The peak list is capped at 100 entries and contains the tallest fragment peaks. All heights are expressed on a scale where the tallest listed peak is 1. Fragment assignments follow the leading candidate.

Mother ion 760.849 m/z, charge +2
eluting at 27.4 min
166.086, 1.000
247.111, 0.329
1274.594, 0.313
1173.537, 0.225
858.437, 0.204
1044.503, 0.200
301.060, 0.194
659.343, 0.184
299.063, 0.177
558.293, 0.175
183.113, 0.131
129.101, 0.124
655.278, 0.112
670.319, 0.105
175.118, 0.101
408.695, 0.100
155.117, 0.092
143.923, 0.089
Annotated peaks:
mz,ion
558.293,y4
659.343,y5
858.437,y7
1044.503,y9
1173.537,y10
1274.594,y11
247.111,b2
129.101,y1-H2O
183.113,b2-CH4SO
Potential peptides:
  VM(ox)TEDAAQTYTFK (99%)
Mods: oxidation on M2; Elemental formula: C66H101N15O24S; Explained intensity: 49%; Bonds covered: 6 of 12; Residues whose order the peaks leave open: V1-M2, D5-A6, A7-Q8, Y10-K13

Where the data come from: Enzyme: trypsin. Recorded with HCD fragmentation (instrument: Q Exactive HF).